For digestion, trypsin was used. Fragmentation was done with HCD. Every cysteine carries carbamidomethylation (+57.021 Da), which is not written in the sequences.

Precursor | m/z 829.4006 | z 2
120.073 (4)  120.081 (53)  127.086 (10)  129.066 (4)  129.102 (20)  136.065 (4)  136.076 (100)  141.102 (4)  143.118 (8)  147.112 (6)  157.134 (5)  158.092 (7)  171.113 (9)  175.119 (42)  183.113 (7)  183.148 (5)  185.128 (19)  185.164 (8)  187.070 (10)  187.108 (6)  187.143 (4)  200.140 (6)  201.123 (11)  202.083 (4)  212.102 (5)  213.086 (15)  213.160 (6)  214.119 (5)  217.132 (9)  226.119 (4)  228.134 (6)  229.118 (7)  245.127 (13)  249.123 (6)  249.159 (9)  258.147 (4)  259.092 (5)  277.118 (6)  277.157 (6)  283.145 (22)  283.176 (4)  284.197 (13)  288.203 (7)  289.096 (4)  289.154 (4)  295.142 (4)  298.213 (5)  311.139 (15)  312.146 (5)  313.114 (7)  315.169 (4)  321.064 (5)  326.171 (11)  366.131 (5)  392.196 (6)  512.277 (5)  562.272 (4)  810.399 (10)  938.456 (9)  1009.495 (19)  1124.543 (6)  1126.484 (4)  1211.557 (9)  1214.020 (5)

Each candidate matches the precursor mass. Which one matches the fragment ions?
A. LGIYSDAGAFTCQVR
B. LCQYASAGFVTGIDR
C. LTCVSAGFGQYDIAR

Option A: LGIYSDAGAFTCQVR. How many b and y ions does each candidate match? 8 for A, 1 for B and 1 for C.

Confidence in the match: very high
Peak annotations:
- 120.08: imm(F)
- 129.07: int AG
- 136.08: imm(Y)
- 143.12: a2
- 158.09: y1-NH3
- 171.11: b2
- 175.12: y1
- 187.07: int DA
- 200.14: int QV-CO
- 228.13: int QV
- 249.12: int FT
- 249.16: int IY-CO
- 277.16: int IY
- 284.20: b3
- 289.10: int CQ
- 366.13: int YSD
- 562.27: y4
- 810.40: y6
- 938.46: y8
- 1009.50: y9
- 1211.56: y11